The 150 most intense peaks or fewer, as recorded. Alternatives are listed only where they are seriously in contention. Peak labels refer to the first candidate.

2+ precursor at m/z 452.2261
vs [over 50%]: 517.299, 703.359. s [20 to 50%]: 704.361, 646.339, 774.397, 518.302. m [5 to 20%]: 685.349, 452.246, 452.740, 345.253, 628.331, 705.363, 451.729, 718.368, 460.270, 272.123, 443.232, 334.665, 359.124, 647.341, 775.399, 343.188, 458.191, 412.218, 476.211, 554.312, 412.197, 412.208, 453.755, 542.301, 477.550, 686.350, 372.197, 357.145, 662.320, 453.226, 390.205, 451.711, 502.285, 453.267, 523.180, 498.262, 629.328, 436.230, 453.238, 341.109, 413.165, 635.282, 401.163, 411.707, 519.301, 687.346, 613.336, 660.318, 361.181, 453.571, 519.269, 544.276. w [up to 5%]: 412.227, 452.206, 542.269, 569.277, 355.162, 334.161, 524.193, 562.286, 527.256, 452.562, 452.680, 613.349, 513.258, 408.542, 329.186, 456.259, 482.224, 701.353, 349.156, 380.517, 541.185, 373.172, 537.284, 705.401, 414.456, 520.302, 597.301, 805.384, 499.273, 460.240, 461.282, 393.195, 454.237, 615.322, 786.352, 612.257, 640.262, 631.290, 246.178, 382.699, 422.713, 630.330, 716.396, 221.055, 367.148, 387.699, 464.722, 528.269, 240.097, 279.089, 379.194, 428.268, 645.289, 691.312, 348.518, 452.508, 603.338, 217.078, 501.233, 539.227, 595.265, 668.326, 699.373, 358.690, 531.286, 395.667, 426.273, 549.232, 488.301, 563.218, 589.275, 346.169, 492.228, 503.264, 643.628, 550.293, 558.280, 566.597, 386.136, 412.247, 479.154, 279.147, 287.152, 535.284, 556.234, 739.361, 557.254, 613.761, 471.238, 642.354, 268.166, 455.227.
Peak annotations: 246.178 = y2 +VK | 345.253 = y3 +V | 460.270 = y4 +D | 517.299 = y5 +G | 646.339 = y6 +E | 703.359 = y7 +G | 774.397 = y8 +A | 387.699 = y8(2+) | 628.331 = y6-18 | 685.349 = y7-18 | 379.194 = y8-17(2+) | 240.097 = b3-18 | 541.185 = b6-18 | 640.262 = b7-18 | 272.123 = int GDV | 401.163 = int EGDV | 518.302 = y5 iso1 | 519.301 = y5 iso2 | 520.302 = y5 iso3 | 647.341 = y6 iso1 | 686.350 = y7-18 iso1 | 704.361 = y7 iso1 | 705.363 = y7 iso2 | 775.399 = y8 iso1
Candidate sequences: {"EAGEGDVVK": "very high"}
Modified residues: none | Molecular formula: C37H62N10O16 | Mass error: +3.5 ppm | Bond coverage: 7 of 8 | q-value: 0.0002

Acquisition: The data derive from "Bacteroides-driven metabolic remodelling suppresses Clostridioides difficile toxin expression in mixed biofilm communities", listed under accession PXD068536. Taxonomy: Phocaeicola dorei CL02T00C15. Conditions of this sample: strain: CL02T00C15; medium: SAB+ broth. Digestion: trypsin. MS used: timsTOF Pro.